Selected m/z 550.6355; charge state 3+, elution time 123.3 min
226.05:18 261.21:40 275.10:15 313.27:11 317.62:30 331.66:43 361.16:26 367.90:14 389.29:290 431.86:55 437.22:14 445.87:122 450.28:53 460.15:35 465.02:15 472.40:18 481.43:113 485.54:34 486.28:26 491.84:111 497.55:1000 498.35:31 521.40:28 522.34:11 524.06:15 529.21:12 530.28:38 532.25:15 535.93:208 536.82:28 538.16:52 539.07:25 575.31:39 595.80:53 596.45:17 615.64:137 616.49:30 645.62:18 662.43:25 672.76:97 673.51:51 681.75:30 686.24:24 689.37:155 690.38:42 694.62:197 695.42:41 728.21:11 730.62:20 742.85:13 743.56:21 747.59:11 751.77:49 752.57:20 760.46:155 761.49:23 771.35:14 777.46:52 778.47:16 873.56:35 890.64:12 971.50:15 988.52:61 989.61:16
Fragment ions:
361.16  y2 +WR
575.31  y4 +DV
689.37  y5 +N
760.46  y6 +A
988.52  y8 +DI
450.28  b3 +[Carbamyl]-LRH
662.43  b5 +VI
777.46  b6 +D
389.29  b6^2+
445.87  b7^2+ +I
481.43  b8^2+ +A
595.80  b10^2+ +ND
521.40  a4
690.38  y5 isotope
761.49  y6 isotope
778.47  b6 isotope
989.61  y8 isotope
Best hit: [Carbamyl]-LRHVIDIANDVWR 0.85
PTMs: carbamylation on the N-terminus; Chemical formula: C73H116N24O20; Intensity explained: 31%; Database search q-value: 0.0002; Taxon: Bacillus subtilis; Residues the ladder does not order: L1-H3, V4-I5, W12-R13

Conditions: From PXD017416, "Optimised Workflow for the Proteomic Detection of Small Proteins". The sample derives from Bacillus subtilis subsp. subtilis str. 168. Recorded for this sample: strain: 168 trp+; material: cells; extract: Lys-C digest; method: LTQ Orbitrap Elite, CID. The spectra were recorded with CID fragmentation. The fragment scans are low resolution (about ±0.5 m/z).